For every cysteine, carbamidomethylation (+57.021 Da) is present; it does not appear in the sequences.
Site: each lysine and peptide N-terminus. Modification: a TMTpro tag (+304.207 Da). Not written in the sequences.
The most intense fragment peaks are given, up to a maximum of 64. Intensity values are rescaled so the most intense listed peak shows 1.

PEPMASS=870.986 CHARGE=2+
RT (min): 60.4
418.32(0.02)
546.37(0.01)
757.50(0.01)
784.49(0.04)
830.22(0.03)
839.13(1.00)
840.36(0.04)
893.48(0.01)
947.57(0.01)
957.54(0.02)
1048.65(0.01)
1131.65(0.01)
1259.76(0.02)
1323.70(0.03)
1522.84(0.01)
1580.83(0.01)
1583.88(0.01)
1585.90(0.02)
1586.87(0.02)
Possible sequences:
1. IQM(ox)TYPLQGLTR | fairly confident, 90%
Modified residues: oxidation on M3
Elemental formula: C71[13C]7H130N18[15N]2O22S
Share of listed intensity explained: 11%
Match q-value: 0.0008
Measured neutral mass: 1739.957 Da
Termini: one end was not made by the enzyme
Order not shown by the fragments: P6-R12
Assignments: y(7) 784.49, y(8) 947.57, y(9) 1048.65, y(11) 1323.70, b(1) 418.32, b(2) 546.37, b(5) 957.54

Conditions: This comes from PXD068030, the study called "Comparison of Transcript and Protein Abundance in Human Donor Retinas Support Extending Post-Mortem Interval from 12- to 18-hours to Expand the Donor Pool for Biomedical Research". The sample analysed here came from Homo sapiens. Protease: trypsin. Instrument = Orbitrap Eclipse; fragmentation = CID. Fragment masses are of low resolution, good to about 0.5 m/z.